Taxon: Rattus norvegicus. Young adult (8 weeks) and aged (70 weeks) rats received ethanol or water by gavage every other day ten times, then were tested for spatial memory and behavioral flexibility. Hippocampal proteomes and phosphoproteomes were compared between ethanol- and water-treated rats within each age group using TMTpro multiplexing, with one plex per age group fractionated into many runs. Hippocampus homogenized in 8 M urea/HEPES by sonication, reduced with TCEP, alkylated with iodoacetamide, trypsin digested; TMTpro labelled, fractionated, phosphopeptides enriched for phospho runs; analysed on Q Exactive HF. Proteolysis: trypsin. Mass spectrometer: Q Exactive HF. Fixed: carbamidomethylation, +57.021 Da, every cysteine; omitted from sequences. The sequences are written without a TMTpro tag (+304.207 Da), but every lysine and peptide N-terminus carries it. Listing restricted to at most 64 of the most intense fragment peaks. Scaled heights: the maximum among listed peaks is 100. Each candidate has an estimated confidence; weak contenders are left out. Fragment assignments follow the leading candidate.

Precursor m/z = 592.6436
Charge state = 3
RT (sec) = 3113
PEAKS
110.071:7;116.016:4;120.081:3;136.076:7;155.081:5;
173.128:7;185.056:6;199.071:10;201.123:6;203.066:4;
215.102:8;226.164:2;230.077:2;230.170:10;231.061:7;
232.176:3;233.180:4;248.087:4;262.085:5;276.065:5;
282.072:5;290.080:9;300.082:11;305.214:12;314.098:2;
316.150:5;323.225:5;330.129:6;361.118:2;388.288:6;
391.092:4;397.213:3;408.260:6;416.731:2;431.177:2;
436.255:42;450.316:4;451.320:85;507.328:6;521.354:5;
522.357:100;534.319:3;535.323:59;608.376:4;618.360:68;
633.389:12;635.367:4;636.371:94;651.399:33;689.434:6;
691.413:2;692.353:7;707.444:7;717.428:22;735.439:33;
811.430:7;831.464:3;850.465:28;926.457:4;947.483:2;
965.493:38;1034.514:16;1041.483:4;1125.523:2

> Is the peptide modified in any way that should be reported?
Yes. Modification(s): deamidation on N5.

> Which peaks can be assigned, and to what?
y1 +K 451.320 | y1 2+ 226.164 | y2 +A 522.357 | y3 +E 651.399 | y4 +C 811.430 | y5 +D 926.457 | y6 +N(+0.98) 1041.483 | b1 +M 436.255 | b2 +V 535.323 | b3 +T 636.371 | b4 +V 735.439 | b5 +N(+0.98) 850.465 | b6 +D 965.493 | b7 +C 1125.523 | y3-H2O 633.389 | y4-H2O 2+ 397.213 | b3-H2O 618.360 | b4-H2O 717.428 | b6-H2O 947.483 | a1 408.260 | a2 507.328 | a3 608.376 | a4 707.444 | int(VT-CO) 173.128 | int(VT) 201.123 | int(N(+0.98)D-CO) 203.066 | int(VN(+0.98)) 215.102 | int(N(+0.98)D) 231.061 | int(CE-CO) 262.085 | int(DC) 276.065 | int(CE) 290.080 | int(TVN(+0.98)) 316.150 | int(VN(+0.98)D) 330.129 | int(CEA) 361.118 | int(N(+0.98)DC) 391.092 | int(TVN(+0.98)D) 431.177 | cleaved tag 305.214

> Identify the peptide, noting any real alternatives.
MVTVN(+0.98)DCEAK
Confidence: high

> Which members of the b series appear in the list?
b1, b2, b3, b4, b5, b6 and b7.

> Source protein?
Sodium- and chloride-dependent GABA transporter 3 (Slc6a11, P31647), residues 601 to 610.

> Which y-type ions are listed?
y1, y2, y3, y4, y5 and y6.

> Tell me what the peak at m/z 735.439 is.
The identity of the m/z 735.439 peak is b4: the first 4 residues (MVTV), charge 1+.